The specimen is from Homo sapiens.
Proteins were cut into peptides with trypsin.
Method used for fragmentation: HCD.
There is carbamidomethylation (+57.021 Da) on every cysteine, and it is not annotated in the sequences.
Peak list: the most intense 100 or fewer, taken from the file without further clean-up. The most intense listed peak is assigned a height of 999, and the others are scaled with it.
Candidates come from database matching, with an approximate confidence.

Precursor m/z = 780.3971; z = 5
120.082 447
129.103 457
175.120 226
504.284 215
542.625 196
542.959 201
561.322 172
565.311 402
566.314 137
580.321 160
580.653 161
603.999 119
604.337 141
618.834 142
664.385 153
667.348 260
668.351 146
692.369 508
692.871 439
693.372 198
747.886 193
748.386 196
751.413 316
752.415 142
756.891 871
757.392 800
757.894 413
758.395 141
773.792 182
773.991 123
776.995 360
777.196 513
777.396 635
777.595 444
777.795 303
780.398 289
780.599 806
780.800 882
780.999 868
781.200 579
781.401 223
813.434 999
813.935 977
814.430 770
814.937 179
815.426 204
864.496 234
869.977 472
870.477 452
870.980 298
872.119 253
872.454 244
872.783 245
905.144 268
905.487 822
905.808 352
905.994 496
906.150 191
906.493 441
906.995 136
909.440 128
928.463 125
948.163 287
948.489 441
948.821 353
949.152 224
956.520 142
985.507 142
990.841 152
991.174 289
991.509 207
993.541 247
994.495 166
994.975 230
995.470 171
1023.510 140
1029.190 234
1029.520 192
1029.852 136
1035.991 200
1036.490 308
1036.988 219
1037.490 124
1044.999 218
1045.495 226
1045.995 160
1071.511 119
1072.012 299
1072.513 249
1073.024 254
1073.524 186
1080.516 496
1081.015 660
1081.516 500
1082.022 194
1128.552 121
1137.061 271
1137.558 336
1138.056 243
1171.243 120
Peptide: KLFDYFNQEVFRDNNGTALLEFDKELSVFKDR, 99%
PTMs: none
Elemental formula: C178H265N45O54
Calculated monoisotopic mass: 3896.9374 Da
Matched intensity: 86%
Bonds covered: 19 of 31
Protein: Inositol polyphosphate-5-phosphatase A (INPP5A, Q14642)
Protein positions: 284-315
Observed mass: 3896.949 Da
Explained peaks:
813.43 y13++
813.94 y13++ iso1
780.80 p^5 iso2
756.89 y12++
781.00 p^5 iso3
905.49 y15++
780.60 p^5 iso1
757.39 y12++ iso1
814.43 y13++ iso2
1081.02 b18++ iso1
777.40 p-NH3^5 iso2
777.20 p-NH3^5 iso1
692.37 y11++
1081.52 b18++ iso2
905.99 y15++ iso1
1080.52 b18++
869.98 y14++
870.48 y14++ iso1
120.08 Imm-F
777.60 p-NH3^5 iso3
906.49 y15++ iso2
948.49 y24+++ iso1
692.87 y11++ iso1
757.89 y12++ iso2
565.31 y4+
777.00 p-NH3^5
948.82 y24+++ iso2
1137.56 b19++ iso1
751.41 y6+
1036.49 b17-NH3++
1072.01 b18-NH3++
870.98 y14++ iso2
991.17 y25+++ iso1
780.40 p^5
948.16 y24+++
1137.06 b19++
905.14 y23+++
667.35 b5+
1073.02 b18-NH3++ iso2
872.12 y22+++
1072.51 b18-NH3++ iso1
993.54 y8+
872.78 y22+++ iso2
872.45 y22+++ iso1
1138.06 b19++ iso2
864.50 y7+
1045.50 b17++ iso1
175.12 y1+
949.15 y24+++ iso3
1036.99 b17-NH3++ iso1
1045.00 b17++
504.28 b4+
991.51 y25+++ iso2
542.96 y13+++ iso1
1035.99 b17-H2O++
693.37 y11++ iso2
748.39 y12-NH3++
542.63 y13+++
1082.02 b18++ iso3
747.89 y12-H2O++
1073.52 b18-NH3++ iso3
814.94 y13++ iso3
561.32 y9++
580.65 y14+++ iso1
580.32 y14+++
1046.00 b17++ iso2
664.39 y5+
990.84 y25+++
668.35 b5+ iso1
752.42 y6+ iso1
618.83 y10++
604.34 y15+++ iso1
758.40 y12++ iso3
566.31 y4+ iso1
907.00 y15++ iso3
928.46 b7+
1037.49 b17-NH3++ iso2
1128.55 b19-NH3++
604.00 y15+++
1071.51 b18-H2O++